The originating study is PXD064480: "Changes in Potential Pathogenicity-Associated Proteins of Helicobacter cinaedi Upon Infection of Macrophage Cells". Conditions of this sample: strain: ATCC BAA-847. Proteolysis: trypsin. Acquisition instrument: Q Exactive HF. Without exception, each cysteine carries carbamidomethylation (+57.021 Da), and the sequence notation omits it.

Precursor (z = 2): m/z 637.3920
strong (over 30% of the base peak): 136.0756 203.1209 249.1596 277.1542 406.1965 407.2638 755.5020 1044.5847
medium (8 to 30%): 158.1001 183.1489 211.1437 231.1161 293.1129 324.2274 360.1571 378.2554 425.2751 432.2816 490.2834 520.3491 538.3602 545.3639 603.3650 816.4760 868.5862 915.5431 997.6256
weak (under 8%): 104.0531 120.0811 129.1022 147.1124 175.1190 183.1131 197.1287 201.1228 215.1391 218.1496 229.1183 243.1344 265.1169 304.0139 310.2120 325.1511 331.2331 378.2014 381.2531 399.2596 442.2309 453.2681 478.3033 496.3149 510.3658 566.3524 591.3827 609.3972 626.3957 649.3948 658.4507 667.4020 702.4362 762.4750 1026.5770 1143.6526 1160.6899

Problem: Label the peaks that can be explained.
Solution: 147.1124 [y1] | 218.1496 [y2] | 331.2331 [y3] | 432.2816 [y4] | 545.3639 [y5] | 658.4507 [y6] | 755.5020 [y7] | 378.2554 [y7++] | 868.5862 [y8] | 997.6256 [y9] | 1160.6899 [y10] | 277.1542 [b2] | 406.1965 [b3] | 129.1022 [y1-H2O] | 201.1228 [y2-NH3] | 249.1596 [a2] | 378.2014 [a3] | 183.1489 [internal IP-CO] | 197.1287 [internal IT-H2O] | 211.1437 [internal IP] | 215.1391 [internal IT] | 243.1344 [internal EI] | 265.1169 [internal YE-CO] | 293.1129 [internal YE] | 324.2274 [internal IPI] | 399.2596 [internal ITIA] | 425.2751 [internal PIIT] | 453.2681 [internal EIPI] | 538.3602 [internal PIITI] | 609.3972 [internal PIITIA] | 136.0756 [imm Y]

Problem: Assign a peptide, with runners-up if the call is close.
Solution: IYEIPIITIAK
Reliability: 99%
Probable second peptide in the scan: MVEVNVIALMR [z=2] - 175.1190 [y1] | 231.1161 [b2] | 360.1571 [b3] | 490.2834 [y4] | 603.3650 [y5] | 702.4362 [y6] | 816.4760 [y7] | 915.5431 [y8] | 1044.5847 [y9] | 1143.6526 [y10]